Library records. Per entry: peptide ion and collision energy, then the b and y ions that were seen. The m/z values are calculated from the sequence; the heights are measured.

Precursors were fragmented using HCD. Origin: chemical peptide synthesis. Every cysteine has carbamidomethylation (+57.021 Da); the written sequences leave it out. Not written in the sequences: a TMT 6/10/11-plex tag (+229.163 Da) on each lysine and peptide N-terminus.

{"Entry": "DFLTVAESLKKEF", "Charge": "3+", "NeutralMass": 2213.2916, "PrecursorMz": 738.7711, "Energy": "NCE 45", "mz_array": [166.086, 345.197, 492.266, 505.326, 605.350, 652.387, 705.424, 706.397, 754.958, 805.466, 876.503, 1005.545, 1009.645, 1092.578, 1209.761, 1338.803, 1409.840], "intensity_array": [2, 100, 62, 8, 48, 21, 7, 46, 3, 25, 13, 12, 7, 9, 4, 4, 5], "ion": ["y1", "b1", "b2", "y4 2+", "b3", "y3", "y8 2+", "b4", "y9 2+", "b5", "b6", "b7", "y4", "b8", "y6", "y7", "y8"]}

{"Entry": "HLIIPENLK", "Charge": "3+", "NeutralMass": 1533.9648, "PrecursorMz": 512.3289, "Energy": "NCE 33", "mz_array": [240.660, 245.184, 297.202, 353.744, 367.229, 376.276, 402.271, 415.253, 471.795, 480.313, 489.360, 593.397, 603.403, 706.481, 732.445, 829.498, 932.577, 942.582], "intensity_array": [7, 1, 17, 6, 21, 44, 2, 64, 5, 61, 19, 100, 46, 55, 19, 51, 1, 1], "ion": ["b2 2+", "y2 2+", "b3 2+", "b4 2+", "b1", "y1", "b5 2+", "y5 2+", "y6 2+", "b2", "y2", "b3", "y3", "b4", "y4", "y5", "b6", "y6"]}

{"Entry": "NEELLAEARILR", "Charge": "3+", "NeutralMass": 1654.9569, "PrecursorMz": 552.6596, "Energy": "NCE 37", "mz_array": [175.119, 279.198, 288.203, 314.716, 344.213, 379.238, 401.287, 414.756, 471.298, 473.256, 527.840, 557.388, 592.362, 602.298, 628.346, 656.883, 684.888, 715.382, 741.430, 757.468, 828.466, 899.504, 941.589, 1028.546, 1054.673, 1099.583], "intensity_array": [42, 1, 6, 100, 8, 2, 11, 6, 4, 21, 18, 1, 12, 69, 17, 9, 12, 73, 34, 3, 26, 15, 3, 17, 1, 1], "ion": ["y1", "y4 2+", "y2", "y5 2+", "b1", "y6 2+", "y3", "y7 2+", "y8 2+", "b2", "y9 2+", "y4", "y10 2+", "b3", "b9 2+", "y11 2+", "b10 2+", "b4", "b11 2+", "y6", "b5", "b6", "y8", "b7", "y9", "b8"]}

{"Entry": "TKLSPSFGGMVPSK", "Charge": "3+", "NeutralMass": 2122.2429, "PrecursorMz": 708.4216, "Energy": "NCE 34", "mz_array": [280.684, 330.218, 331.218, 344.742, 376.276, 401.284, 444.800, 463.308, 536.842, 560.361, 610.376, 618.336, 638.887, 659.429, 667.398, 732.918, 782.452, 790.469, 801.560, 847.491, 888.592, 897.023, 904.512, 1051.581, 1235.666, 1333.788, 1464.828, 1563.897], "intensity_array": [19, 3, 1, 3, 15, 7, 21, 10, 14, 100, 11, 2, 12, 12, 57, 59, 33, 2, 3, 4, 4, 1, 6, 2, 3, 1, 2, 1], "ion": ["y3 2+", "y4 2+", "b1", "b2 2+", "y1", "b3 2+", "b4 2+", "y2", "b6 2+", "y3", "b7 2+", "y10 2+", "b8 2+", "y4", "b9 2+", "b10 2+", "b11 2+", "y5", "b3", "y6", "b4", "y13 2+", "y7", "y8", "y10", "b9", "b10", "b11"]}

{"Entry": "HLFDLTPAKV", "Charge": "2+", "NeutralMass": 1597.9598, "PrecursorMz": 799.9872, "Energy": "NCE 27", "mz_array": [367.229, 475.344, 480.313, 627.382, 643.434, 741.448, 742.409, 744.482, 855.493, 857.566, 956.540, 972.593, 1119.661, 1232.745], "intensity_array": [58, 11, 69, 25, 89, 84, 100, 38, 36, 80, 47, 31, 64, 32], "ion": ["b1", "y2", "b2", "b3", "y4", "b9 2+", "b4", "y5", "b5", "y6", "b6", "y7", "y8", "y9"]}

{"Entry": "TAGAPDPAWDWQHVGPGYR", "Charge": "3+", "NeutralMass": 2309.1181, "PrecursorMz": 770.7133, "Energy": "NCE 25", "mz_array": [175.119, 331.218, 393.206, 402.255, 457.236, 492.257, 530.314, 549.278, 550.275, 607.789, 648.346, 700.828, 736.347, 742.393, 784.873, 831.897, 881.431, 890.913, 909.942, 910.483, 913.464, 990.461, 1068.510, 1096.562, 1099.543, 1211.589, 1214.570, 1397.669, 1400.649, 1525.727], "intensity_array": [9, 2, 13, 3, 2, 13, 19, 49, 23, 6, 19, 20, 2, 100, 97, 28, 24, 4, 10, 35, 14, 3, 6, 7, 8, 20, 14, 3, 7, 6], "ion": ["y1", "b1", "y7 2+", "b2", "y8 2+", "y4", "b4", "y5", "y9 2+", "y10 2+", "y6", "y11 2+", "y12 2+", "b6", "y13 2+", "b13 2+", "b14 2+", "y15 2+", "b15 2+", "b8", "y8", "y18 2+", "b18 2+", "b9", "y9", "b10", "y10", "b11", "y11", "b12"]}